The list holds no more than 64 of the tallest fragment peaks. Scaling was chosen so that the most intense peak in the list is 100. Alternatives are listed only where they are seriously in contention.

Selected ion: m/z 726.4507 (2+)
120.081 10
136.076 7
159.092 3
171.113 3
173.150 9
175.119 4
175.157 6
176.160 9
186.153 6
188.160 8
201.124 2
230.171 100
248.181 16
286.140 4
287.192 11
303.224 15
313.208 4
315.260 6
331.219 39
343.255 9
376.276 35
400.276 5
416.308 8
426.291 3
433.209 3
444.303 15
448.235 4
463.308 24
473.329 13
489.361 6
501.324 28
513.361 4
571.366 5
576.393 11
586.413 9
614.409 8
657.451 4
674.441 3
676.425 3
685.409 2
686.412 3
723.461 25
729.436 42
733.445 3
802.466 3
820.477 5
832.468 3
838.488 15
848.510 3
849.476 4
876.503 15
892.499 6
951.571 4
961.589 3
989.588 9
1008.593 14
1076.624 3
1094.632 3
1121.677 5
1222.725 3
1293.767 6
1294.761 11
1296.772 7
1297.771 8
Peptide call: [+229.1629]-TIGIDFLSK[+229.1629]
Confidence: 0.99
Next best: none in contention
Elemental formula: C62[13C]8H116N12[15N]2O18; Theoretical neutral mass: 1450.8801 Da; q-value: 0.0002; Neutral mass: 1450.887 Da; Peptide ends: one end was not made by the enzyme
Annotation:
120.081 10 immonium F
136.076 7 ?
159.092 3 ?
171.113 3 internal IG
173.150 9 ?
175.119 4 ?
175.157 6 ?
176.160 9 ?
186.153 6 ?
188.160 8 ?
201.124 2 internal LS
230.171 100 tag ion
248.181 16 ?
286.140 4 internal GID
287.192 11 ?
303.224 15 a(1)
313.208 4 ?
315.260 6 ?
331.219 39 b(1)
343.255 9 ?
376.276 35 y(1)
400.276 5 ?
416.308 8 a(2)
426.291 3 b(2)-H2O
433.209 3 internal GIDF
444.303 15 b(2)
448.235 4 ?
463.308 24 y(2)
473.329 13 a(3)
489.361 6 ?
501.324 28 b(3)
513.361 4 ?
571.366 5 ?
576.393 11 y(3)
586.413 9 a(4)
614.409 8 b(4)
657.451 4 ?
674.441 3 ?
676.425 3 ?
685.409 2 ?
686.412 3 ?
723.461 25 y(4)
729.436 42 b(5)
733.445 3 ?
802.466 3 ?
820.477 5 y(5)-H2O
832.468 3 ?
838.488 15 y(5)
848.510 3 a(6)
849.476 4 ?
876.503 15 b(6)
892.499 6 ?
951.571 4 y(6)
961.589 3 a(7)
989.588 9 b(7)
1008.593 14 y(7)
1076.624 3 b(8)
1094.632 3 ?
1121.677 5 y(8)
1222.725 3 ?
1293.767 6 ?
1294.761 11 ?
1296.772 7 ?
1297.771 8 ?

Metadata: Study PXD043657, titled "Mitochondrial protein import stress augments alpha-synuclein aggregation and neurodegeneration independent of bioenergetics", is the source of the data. The sample comes from Mus musculus. Experimental condition: material: spinal cord, Triton X-100 insoluble fraction; extract: 0.5% Triton X-100 insoluble fraction. Protease: trypsin. The instrument in this experiment was Orbitrap Fusion Lumos.